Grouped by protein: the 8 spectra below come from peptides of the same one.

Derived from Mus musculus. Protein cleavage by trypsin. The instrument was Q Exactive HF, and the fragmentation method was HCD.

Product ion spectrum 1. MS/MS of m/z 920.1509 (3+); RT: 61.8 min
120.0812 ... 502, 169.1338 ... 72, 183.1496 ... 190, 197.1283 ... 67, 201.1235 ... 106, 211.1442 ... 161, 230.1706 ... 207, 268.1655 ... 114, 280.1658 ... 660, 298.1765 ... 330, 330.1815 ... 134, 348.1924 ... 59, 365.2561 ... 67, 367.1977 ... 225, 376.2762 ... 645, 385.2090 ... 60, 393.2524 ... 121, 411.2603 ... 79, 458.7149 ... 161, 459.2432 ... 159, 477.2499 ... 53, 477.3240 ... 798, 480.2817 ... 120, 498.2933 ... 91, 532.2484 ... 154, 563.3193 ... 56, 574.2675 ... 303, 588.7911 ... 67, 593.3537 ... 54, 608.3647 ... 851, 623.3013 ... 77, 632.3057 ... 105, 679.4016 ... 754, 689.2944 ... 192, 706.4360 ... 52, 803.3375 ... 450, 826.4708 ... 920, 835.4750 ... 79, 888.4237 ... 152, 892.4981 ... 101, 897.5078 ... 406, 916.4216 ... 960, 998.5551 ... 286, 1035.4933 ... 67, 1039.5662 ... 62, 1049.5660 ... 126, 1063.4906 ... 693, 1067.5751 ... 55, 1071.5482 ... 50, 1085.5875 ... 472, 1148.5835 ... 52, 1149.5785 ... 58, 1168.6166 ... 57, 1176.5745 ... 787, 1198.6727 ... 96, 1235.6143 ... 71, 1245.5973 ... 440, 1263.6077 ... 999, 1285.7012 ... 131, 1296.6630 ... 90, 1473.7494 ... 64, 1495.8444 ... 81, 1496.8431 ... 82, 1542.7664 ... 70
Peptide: [TMT6plex]-NDN[Deamidated]DNIFLSPLSISTAFAMTK[TMT6plex], 90% / [TMT6plex]-N[Deamidated]DNDNIFLSPLSISTAFAMTK[TMT6plex], 5%
The doubt is over which residue is modified.
Peak annotations (first sequence): immonium F 120.0812; PL-CO internal 183.1496; LS internal 201.1235; PL internal 211.1442; cleaved tag 230.1706; LSP-H2O internal 280.1658; LSP internal 298.1765; FLS-H2O internal 330.1815; FLS internal 348.1924; y1 376.2762; SPLS internal 385.2090; LSPL internal 411.2603; b2 459.2432; y2 477.3240; PLSIS internal 498.2933; b3 574.2675; y3 608.3647; y4 679.4016; b4 689.2944; b5 803.3375; y5 826.4708; a6 888.4237; y6 897.5078; b6 916.4216; y7 998.5551; a7 1035.4933; b7 1063.4906; y8-H2O 1067.5751; y8 1085.5875; a8 1148.5835; a8+i 1149.5785; b8 1176.5745; y9 1198.6727; a9 1235.6143; b9-H2O 1245.5973; b9 1263.6077; y10 1285.7012; b11 1473.7494; y12 1495.8444; y12+i 1496.8431; b12-H2O 1542.7664

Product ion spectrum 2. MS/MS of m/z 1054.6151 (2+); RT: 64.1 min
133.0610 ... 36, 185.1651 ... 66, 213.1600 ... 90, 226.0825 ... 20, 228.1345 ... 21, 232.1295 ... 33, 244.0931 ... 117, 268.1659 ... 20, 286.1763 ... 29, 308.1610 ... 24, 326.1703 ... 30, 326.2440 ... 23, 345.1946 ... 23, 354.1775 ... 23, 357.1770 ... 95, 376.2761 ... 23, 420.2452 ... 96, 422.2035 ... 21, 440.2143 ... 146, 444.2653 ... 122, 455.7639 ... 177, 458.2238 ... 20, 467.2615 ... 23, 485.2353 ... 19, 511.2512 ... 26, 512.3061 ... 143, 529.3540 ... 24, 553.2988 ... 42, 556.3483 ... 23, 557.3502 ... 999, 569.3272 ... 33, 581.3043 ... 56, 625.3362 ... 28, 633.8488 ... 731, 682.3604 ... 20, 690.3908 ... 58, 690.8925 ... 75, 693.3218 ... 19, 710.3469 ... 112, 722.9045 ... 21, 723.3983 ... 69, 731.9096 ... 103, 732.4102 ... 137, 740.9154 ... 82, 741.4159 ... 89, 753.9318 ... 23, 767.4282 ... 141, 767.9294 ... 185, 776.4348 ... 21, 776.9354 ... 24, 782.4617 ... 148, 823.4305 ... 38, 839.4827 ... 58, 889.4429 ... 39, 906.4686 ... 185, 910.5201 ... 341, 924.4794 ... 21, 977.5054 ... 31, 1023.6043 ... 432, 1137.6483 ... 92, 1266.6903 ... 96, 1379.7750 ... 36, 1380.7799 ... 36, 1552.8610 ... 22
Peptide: [TMT6plex]-DVIPQGAINELTALVLVN, 99%
Peak annotations: y1 133.0610; y2 232.1295; LTA-H2O internal 268.1659; LTA internal 286.1763; LVL internal 326.2440; b1 345.1946; PQGA internal 354.1775; INE internal 357.1770; b2 444.2653; NELT internal 458.2238; PQGAI internal 467.2615; a3 529.3540; b3 557.3502; PQGAIN internal 581.3043; b5 782.4617; b6 839.4827; b7 910.5201; b8 1023.6043; b9 1137.6483; b10 1266.6903; b11 1379.7750; b11+i 1380.7799

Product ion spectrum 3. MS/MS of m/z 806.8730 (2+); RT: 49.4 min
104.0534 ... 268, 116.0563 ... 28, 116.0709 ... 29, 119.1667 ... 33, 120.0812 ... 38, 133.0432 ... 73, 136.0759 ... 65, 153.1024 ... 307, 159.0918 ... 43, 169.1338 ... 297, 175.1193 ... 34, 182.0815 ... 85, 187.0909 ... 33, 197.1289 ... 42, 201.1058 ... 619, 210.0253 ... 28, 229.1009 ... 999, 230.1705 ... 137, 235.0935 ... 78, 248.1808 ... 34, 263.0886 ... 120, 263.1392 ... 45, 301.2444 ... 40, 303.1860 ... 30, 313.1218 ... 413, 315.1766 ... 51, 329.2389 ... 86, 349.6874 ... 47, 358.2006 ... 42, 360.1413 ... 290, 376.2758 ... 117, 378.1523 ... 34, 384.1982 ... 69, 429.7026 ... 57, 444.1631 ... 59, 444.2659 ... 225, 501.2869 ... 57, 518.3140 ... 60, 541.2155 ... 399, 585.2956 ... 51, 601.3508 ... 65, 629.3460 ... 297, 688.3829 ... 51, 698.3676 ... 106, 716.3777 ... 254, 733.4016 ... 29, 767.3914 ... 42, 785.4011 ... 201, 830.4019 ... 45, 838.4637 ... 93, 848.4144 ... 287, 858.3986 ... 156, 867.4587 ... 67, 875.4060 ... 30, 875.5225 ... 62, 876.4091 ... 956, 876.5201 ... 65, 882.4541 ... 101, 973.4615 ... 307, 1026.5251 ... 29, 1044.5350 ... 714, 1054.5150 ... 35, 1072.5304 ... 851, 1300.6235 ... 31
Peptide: [TMT6plex]-VDGQSC[Carbamidomethyl]PVPMMY, 99%
Peak annotations: immonium M 104.0534; immonium C(cam) 133.0432; immonium Y 136.0759; PV-CO internal 169.1338; y1 182.0815; PV internal 197.1289; PM-CO internal 201.1058; PM internal 229.1009; cleaved tag 230.1705; MM-CO internal 235.0935; MM internal 263.0886; a1 301.2444; y2 313.1218; b1 329.2389; PMM internal 360.1413; y3 444.1631; b2 444.2659; b3 501.2869; y4 541.2155; a4 601.3508; b4 629.3460; a5 688.3829; b5-H2O 698.3676; b5 716.3777; a6 848.4144; b6-H2O 858.3986; b6 876.4091; b7 973.4615; a8 1044.5350; b8-H2O 1054.5150; b8 1072.5304; b10 1300.6235

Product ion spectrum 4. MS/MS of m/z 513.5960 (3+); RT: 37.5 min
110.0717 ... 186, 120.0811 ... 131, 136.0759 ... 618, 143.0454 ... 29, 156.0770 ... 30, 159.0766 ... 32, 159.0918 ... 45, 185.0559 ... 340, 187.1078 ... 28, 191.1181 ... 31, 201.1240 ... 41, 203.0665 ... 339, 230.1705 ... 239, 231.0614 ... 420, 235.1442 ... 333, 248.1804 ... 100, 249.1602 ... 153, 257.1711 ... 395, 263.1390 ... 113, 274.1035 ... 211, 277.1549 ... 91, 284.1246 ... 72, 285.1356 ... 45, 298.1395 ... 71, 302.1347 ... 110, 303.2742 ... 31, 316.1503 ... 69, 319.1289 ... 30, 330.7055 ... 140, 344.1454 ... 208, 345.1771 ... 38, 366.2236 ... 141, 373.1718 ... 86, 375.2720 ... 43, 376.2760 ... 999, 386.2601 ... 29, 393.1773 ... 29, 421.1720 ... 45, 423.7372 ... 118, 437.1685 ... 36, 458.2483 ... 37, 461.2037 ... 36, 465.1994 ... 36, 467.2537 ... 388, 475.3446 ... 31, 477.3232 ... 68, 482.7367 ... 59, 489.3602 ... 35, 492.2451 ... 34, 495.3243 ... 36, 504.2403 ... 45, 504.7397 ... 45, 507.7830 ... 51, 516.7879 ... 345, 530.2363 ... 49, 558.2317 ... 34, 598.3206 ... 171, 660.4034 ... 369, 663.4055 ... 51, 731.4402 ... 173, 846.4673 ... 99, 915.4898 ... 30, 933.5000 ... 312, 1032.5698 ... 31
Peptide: DDLYVSDAFHK[TMT6plex], 99%
Peak annotations: immonium H 110.0717; immonium F 120.0811; immonium Y 136.0759; VS internal 187.1078; a2 203.0665; cleaved tag 230.1705; b2 231.0614; YV-CO internal 235.1442; LY-CO internal 249.1602; y2(2+) 257.1711; YV internal 263.1390; SDA internal 274.1035; LY internal 277.1549; VSD-H2O internal 284.1246; FH internal 285.1356; VSD internal 302.1347; a3 316.1503; y3(2+) 330.7055; b3 344.1454; y4(2+) 366.2236; VSDA internal 373.1718; y1 376.2760; SDAF internal 421.1720; y5(2+) 423.7372; y6-H2O(2+) 458.2483; YVSD internal 465.1994; y6(2+) 467.2537; y2-H2O 495.3243; y7-H2O(2+) 507.7830; y7(2+) 516.7879; y8(2+) 598.3206; y3 660.4034; y4 731.4402; y5 846.4673; y6-H2O 915.4898; y6 933.5000; y7 1032.5698

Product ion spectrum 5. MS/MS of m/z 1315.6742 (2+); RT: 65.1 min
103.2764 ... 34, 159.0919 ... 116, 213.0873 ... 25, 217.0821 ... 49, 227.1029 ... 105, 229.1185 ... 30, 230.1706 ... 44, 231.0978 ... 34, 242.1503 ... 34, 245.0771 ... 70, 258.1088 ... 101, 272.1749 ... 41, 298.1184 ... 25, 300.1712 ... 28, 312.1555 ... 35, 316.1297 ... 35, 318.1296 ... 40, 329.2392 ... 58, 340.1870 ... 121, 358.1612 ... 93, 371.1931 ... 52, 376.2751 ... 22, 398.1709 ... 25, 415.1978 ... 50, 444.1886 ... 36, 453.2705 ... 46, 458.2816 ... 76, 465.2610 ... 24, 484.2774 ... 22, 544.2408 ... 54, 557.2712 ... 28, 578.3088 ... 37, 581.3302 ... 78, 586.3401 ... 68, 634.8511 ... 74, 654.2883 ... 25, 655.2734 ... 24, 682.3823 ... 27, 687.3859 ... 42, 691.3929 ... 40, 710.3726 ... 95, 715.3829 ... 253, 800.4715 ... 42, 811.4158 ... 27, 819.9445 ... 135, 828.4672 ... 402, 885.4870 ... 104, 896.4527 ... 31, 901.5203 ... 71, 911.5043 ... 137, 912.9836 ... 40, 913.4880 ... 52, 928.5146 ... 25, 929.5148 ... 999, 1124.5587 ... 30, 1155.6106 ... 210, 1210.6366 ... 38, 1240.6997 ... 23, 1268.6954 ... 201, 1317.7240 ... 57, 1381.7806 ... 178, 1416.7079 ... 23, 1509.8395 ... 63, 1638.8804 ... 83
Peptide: [TMT6plex]-VEQELTPELLQEWLDELSET, 99%
Peak annotations: immonium W 159.0919; SE internal 217.0821; PE internal 227.1029; LD internal 229.1185; cleaved tag 230.1706; y2-H2O 231.0978; LQ internal 242.1503; DE internal 245.0771; EQ internal 258.1088; WL-CO internal 272.1749; EW-H2O internal 298.1184; WL internal 300.1712; EW internal 316.1297; y3-H2O 318.1296; b1 329.2392; PEL internal 340.1870; LDE internal 358.1612; QEL internal 371.1931; WLD internal 415.1978; QEW internal 444.1886; PELL internal 453.2705; b2 458.2816; ELLQ internal 484.2774; EWLD internal 544.2408; LQEW internal 557.2712; PELLQ internal 581.3302; b3 586.3401; a4 687.3859; PELLQE internal 710.3726; b4 715.3829; a5 800.4715; b5 828.4672; a6 901.5203; b6-H2O 911.5043; b6 929.5148; b8 1155.6106; a9 1240.6997; b9 1268.6954; b10 1381.7806; b11 1509.8395; b12 1638.8804

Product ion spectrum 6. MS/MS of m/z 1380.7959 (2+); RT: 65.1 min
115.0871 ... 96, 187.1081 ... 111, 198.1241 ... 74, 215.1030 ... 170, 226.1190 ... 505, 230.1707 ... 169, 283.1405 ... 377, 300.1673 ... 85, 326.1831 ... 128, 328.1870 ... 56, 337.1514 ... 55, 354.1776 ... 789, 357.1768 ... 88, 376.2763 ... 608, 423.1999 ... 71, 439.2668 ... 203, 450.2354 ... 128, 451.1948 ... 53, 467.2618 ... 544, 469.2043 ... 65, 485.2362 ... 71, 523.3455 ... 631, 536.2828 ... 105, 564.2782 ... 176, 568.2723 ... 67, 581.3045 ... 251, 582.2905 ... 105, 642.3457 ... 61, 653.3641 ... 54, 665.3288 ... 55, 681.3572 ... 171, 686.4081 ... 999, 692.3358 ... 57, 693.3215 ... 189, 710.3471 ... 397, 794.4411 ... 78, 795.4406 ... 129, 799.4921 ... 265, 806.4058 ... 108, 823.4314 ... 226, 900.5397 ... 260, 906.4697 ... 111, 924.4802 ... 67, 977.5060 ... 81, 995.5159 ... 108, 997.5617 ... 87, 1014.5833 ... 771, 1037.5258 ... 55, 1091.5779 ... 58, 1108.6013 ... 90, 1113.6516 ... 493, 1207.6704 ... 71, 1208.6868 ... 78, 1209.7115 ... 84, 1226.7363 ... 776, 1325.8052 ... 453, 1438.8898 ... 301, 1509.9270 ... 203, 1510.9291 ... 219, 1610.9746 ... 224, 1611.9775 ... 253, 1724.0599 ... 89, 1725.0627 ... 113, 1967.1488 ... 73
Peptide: DVIPQGAINELTALVLVNTIYFK[TMT6plex], 99%
Peak annotations: a2 187.1081; PQ-CO internal 198.1241; b2 215.1030; PQ internal 226.1190; cleaved tag 230.1707; PQG internal 283.1405; b3 328.1870; PQGA internal 354.1776; INE internal 357.1768; y1 376.2763; PQGAI internal 467.2618; y2 523.3455; PQGAIN internal 581.3045; a7 653.3641; b7 681.3572; y3 686.4081; b8 794.4411; y4 799.4921; y5 900.5397; y6-NH3 997.5617; y6 1014.5833; b10 1037.5258; y7 1113.6516; y20-NH3(2+) 1208.6868; y8-NH3 1209.7115; y8 1226.7363; y9 1325.8052; y10 1438.8898; y11 1509.9270; y11+i 1510.9291; y12 1610.9746; y12+i 1611.9775; y13 1724.0599; y13+i 1725.0627; y15 1967.1488

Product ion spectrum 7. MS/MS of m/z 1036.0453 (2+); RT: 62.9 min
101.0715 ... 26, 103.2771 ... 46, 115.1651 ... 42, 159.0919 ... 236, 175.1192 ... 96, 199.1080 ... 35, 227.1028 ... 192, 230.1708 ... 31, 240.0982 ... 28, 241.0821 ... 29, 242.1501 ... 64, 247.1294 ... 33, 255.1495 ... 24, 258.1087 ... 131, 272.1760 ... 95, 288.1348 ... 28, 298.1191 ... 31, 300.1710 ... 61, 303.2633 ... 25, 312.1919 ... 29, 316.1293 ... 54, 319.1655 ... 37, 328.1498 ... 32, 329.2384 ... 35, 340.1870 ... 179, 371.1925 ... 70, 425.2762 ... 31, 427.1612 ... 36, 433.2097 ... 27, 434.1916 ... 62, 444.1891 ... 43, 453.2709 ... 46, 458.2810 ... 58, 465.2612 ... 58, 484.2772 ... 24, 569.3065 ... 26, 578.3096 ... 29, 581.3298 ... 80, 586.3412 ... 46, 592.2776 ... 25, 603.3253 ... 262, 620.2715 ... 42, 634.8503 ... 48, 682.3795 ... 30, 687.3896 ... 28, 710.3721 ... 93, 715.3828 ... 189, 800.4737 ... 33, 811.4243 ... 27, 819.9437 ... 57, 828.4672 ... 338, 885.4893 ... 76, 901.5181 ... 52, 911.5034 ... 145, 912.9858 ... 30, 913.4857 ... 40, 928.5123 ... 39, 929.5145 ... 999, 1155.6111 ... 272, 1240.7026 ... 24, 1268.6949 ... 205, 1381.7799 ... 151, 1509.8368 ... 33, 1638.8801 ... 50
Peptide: [TMT6plex]-VEQELTPELLQEWLD, 99%
Peak annotations: immonium Q 101.0715; immonium W 159.0919; TP internal 199.1080; PE internal 227.1028; cleaved tag 230.1708; EQ-H2O internal 240.0982; LQ internal 242.1501; y2 247.1294; EQ internal 258.1087; WL-CO internal 272.1760; EW-CO internal 288.1348; EW-H2O internal 298.1191; WL internal 300.1710; LTP internal 312.1919; EW internal 316.1293; TPE internal 328.1498; b1 329.2384; PEL internal 340.1870; QEL internal 371.1925; y3 433.2097; QEW internal 444.1891; PELL internal 453.2709; b2 458.2810; ELLQ internal 484.2772; PELLQ internal 581.3298; b3 586.3412; a4 687.3896; PELLQE internal 710.3721; b4 715.3828; a5 800.4737; b5 828.4672; a6 901.5181; b6-H2O 911.5034; b6 929.5145; b8 1155.6111; a9 1240.7026; b9 1268.6949; b10 1381.7799; b11 1509.8368; b12 1638.8801

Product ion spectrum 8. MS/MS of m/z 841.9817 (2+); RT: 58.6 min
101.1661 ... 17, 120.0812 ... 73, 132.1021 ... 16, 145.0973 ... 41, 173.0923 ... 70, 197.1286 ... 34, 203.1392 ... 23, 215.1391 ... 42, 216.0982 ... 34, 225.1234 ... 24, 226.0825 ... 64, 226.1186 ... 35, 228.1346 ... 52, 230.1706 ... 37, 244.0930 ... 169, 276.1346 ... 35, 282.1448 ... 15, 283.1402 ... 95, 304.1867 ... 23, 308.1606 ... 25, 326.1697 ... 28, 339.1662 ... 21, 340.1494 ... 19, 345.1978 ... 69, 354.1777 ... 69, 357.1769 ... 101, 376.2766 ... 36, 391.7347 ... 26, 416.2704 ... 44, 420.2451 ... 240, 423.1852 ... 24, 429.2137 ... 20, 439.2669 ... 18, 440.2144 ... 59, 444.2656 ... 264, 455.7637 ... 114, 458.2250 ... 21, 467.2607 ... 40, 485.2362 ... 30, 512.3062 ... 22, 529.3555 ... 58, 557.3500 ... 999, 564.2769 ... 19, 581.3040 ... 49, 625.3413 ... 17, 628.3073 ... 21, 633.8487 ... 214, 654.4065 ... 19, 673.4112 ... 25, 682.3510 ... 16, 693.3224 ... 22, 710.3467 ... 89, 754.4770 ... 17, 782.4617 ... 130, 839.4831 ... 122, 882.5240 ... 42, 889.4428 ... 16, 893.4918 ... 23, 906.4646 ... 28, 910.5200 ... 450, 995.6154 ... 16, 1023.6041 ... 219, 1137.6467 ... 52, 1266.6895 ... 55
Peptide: [TMT6plex]-DVIPQGAINELTAL, 99%
Peak annotations: y1 132.1021; TA-CO internal 145.0973; TA internal 173.0923; LT-H2O internal 197.1286; y2 203.1392; LT internal 215.1391; NE-CO internal 216.0982; NE-H2O internal 226.0825; PQ internal 226.1186; IN internal 228.1346; cleaved tag 230.1706; NE internal 244.0930; PQG internal 283.1402; y3 304.1867; INE-H2O internal 339.1662; b1 345.1978; PQGA internal 354.1777; INE internal 357.1769; a2 416.2704; b2 444.2656; NELT internal 458.2250; PQGAI internal 467.2607; a3 529.3555; b3 557.3500; PQGAIN internal 581.3040; b4 654.4065; b5 782.4617; b6 839.4831; a7 882.5240; b7-NH3 893.4918; b7 910.5200; a8 995.6154; b8 1023.6041; b9 1137.6467; b10 1266.6895

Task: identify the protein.
Antithrombin-III (Serpinc1, P32261).

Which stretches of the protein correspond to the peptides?
NDNDNIFLSPLSISTAFAMTK (104-124), DVIPQGAINELTAL (233-246), DVIPQGAINELTALVLVN (233-250), DVIPQGAINELTALVLVNTIYFK (233-255), VDGQSCPVPMMY (275-286), VEQELTPELLQEWLD (328-342), VEQELTPELLQEWLDELSET (328-347), DDLYVSDAFHK (393-403).

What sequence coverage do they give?
Coverage = 87/465 residues = 19%.